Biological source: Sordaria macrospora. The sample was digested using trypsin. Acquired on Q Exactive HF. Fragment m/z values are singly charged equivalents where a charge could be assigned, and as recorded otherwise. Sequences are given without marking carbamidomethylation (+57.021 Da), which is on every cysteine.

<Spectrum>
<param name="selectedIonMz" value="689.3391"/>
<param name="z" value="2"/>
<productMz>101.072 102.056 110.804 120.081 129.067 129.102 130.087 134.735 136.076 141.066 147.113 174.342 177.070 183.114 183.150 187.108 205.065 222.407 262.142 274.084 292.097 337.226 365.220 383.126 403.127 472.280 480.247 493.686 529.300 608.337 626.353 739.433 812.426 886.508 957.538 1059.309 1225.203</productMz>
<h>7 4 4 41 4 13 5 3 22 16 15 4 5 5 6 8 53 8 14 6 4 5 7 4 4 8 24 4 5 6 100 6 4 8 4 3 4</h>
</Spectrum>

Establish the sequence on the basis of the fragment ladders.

The precursor at m/z 689.3391 with charge 2+ has a neutral mass of 1376.664 Da.

The y-ion series, read from the C-terminus, with a start of 19.018 (water plus a proton):
y1 147.113: +128.095 = K
y2 262.142: +115.029 = D
y4 472.280: +210.138 = a gap, perhaps L/I + P
y5 529.300: +57.020 = G
y6 626.353: +97.053 = P
y7 739.433: +113.080 = L/I
y8 886.508: +147.075 = F
y9 957.538: +71.030 = A
Last y -> MH+ (whole peptide): 420.13 = residues left unassigned

Reading from the N-terminal end, the b series starts at a proton (1.007):
b2 205.065: +204.058 = a gap, perhaps G + M(+15.99)
b3 292.097: +87.032 = S

b 292.097 plus y 957.538 differs from the neutral mass plus two protons by 129.04 = E

These singly charged ions give only part of the sequence: <204.058>SEAFLPG<210.138>DK. L stands for leucine or isoleucine, which have the same mass.

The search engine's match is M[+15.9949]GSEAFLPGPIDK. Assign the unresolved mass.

- M[+15.9949]G: calculated 204.057, observed 204.058
- PI: calculated 210.137, observed 210.138
The peptide's calculated mass is 1376.665 Da.

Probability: 0.99
Peak annotations: 147.113: y1 | 262.142: y2 | 472.280: y4 | 529.300: y5 | 626.353: y6 | 739.433: y7 | 886.508: y8 | 957.538: y9 | 205.065: b2 | 292.097: b3 | 129.102: y1-H2O | 130.087: y1-NH3 | 608.337: y6-H2O | 141.066: b2-CH4SO | 274.084: b3-H2O | 403.127: b4-H2O | 177.070: a2 | 365.220: int(LPGP) | 480.247: int(PGPID) | 102.056: immonium E | 120.081: immonium F